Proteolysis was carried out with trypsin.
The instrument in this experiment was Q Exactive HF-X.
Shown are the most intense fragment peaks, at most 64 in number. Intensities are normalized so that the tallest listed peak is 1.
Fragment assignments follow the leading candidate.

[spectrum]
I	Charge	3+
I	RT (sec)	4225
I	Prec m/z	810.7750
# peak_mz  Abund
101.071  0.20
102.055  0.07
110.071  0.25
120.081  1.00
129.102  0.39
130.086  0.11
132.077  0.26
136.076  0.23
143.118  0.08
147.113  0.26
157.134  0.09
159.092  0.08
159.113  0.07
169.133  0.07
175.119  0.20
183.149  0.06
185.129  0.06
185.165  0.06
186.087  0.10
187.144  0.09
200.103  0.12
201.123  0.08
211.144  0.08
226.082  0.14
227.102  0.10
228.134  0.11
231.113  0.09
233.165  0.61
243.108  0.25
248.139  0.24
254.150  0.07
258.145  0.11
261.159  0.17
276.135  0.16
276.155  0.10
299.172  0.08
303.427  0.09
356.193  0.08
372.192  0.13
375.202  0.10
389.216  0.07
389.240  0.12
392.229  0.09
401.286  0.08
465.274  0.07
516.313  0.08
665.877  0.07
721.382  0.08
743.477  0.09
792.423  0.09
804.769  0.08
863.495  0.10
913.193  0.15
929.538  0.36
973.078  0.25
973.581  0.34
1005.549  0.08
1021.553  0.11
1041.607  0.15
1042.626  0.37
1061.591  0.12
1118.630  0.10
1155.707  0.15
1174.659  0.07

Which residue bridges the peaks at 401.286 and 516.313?
Subtraction gives 115.027, which matches the residue mass of aspartate (D) (115.027).

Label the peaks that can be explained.
y1+ +R (175.119) | y3+ +LL (401.286) | y4+ +D (516.313) | y6+ +VK (743.477) | y8+ +GE (929.538) | y8++ (465.274) | y9+ +L (1042.626) | y10+ +L (1155.707) | y15++ (863.495) | y18++ +GQM (1021.553) | b2+ +QF (276.135) | b3+ +L (389.216) | b3-NH3+ (372.192) | a1+ (101.071) | a2+ (248.139) | parent-H2O+++ (804.769) | int(LGQ) (299.172) | int(QLN) (356.193) | immonium E (102.055) | immonium F (120.081)

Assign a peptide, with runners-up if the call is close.
QFLGQMSQLNQLLGEVKDLLR [very high]

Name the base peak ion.
Identity of m/z 120.081: immonium F - the immonium ion of phenylalanine.

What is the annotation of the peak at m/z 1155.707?
The peak at m/z 1155.707 comes from y10+, that is, the last 10 residues (LLGEVKDLLR), charge 1+.